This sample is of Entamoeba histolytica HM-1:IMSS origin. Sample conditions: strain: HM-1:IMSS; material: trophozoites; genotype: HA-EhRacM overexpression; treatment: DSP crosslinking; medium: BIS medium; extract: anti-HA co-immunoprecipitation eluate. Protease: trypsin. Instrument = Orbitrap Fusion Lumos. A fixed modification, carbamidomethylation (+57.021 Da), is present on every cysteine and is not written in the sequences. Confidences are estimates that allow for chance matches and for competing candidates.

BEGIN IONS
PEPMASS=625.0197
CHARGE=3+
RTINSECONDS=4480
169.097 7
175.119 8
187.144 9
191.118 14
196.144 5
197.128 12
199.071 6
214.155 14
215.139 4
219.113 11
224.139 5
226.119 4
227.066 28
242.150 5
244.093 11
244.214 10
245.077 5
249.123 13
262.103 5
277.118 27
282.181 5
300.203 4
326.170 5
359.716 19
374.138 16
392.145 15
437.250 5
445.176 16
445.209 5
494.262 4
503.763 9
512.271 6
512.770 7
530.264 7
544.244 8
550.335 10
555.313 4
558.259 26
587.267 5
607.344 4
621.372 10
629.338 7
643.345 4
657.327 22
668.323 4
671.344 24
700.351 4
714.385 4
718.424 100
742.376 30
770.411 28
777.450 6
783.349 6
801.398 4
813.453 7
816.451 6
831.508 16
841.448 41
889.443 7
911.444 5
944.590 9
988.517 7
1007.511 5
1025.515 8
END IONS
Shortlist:
1. QLTIDDDKLIPALVYR [99%]
Modifications: none | Molecular formula: C85H141N21O26 | Theoretical neutral mass: 1872.0357 Da | Share of listed intensity explained: 39% | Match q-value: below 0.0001 | Source protein: histidine--tRNA ligase (EHI_180020, C4M653) | Location: 456-471 | Observed mass: 1872.037 Da | Residues the ladder does not order: Q1-L2, T3-K8, V14-Y15
Annotated peaks:
y1: 175.119
y3: 437.250
y4: 550.335
y5: 621.372
y6: 718.424
y6++: 359.716
y7: 831.508
y8: 944.590
y14++: 816.451
b2: 242.150
b2-H2O: 224.139
b3-NH3: 326.170
b6-H2O: 668.323
b7-H2O: 783.349
b8-H2O: 911.444
b9-NH3: 1025.515
b9-H2O++: 512.770
b15-NH3++: 841.448
a2: 214.155
internal IPA: 282.181